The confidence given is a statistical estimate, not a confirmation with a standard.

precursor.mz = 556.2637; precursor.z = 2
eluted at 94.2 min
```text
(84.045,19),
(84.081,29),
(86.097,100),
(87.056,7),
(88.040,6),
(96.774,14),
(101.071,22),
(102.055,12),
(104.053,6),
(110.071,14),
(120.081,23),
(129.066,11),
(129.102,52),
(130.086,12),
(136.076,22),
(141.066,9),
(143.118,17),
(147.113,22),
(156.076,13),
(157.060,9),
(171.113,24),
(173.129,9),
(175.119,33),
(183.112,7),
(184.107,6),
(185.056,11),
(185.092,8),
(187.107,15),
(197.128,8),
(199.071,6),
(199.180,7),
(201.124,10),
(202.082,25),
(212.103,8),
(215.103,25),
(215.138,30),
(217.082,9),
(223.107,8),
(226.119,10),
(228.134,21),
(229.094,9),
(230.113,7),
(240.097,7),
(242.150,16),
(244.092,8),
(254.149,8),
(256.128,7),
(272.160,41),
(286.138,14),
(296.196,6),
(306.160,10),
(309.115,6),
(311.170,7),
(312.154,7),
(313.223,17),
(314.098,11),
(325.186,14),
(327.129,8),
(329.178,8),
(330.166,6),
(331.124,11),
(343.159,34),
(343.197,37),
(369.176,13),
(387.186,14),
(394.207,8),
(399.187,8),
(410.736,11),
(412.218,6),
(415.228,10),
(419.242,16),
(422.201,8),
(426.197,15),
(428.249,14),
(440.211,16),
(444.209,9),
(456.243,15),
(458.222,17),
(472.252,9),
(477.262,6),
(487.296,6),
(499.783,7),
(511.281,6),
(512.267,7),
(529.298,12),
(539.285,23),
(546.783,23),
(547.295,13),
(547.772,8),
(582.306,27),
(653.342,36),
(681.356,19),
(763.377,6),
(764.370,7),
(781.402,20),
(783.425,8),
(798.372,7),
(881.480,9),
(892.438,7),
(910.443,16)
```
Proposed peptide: SNEQAYLMR 0.99
PTMs: none
Formula: C46H74N14O16S
Theoretical neutral mass: 1110.5128 Da
Error: +0.0 ppm
Bond coverage: 7 of 8
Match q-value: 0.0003
Measured neutral mass: 1110.513 Da
Peptide ends: one end was not made by the enzyme
Order not shown by the fragments: S1-N2
Peak assignments:
175.12 → y1
306.16 → y2
419.24 → y3
582.31 → y4
653.34 → y5
781.40 → y6
910.44 → y7
202.08 → b2
331.12 → b3
764.37 → y6-NH3
892.44 → y7-H2O
185.06 → b2-NH3
314.10 → b3-NH3
84.05 → Imm-E-H2O
86.10 → Imm-L/I
87.06 → Imm-N
101.07 → Imm-Q
102.06 → Imm-E
104.05 → Imm-M
136.08 → Imm-Y

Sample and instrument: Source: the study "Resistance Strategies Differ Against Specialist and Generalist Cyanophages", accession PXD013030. Recorded for this sample: organism: Synechococcus; treatment: cyanophage infection. The protein sample was treated with trypsin for digestion. Spectra were recorded on Q Exactive using HCD fragmentation.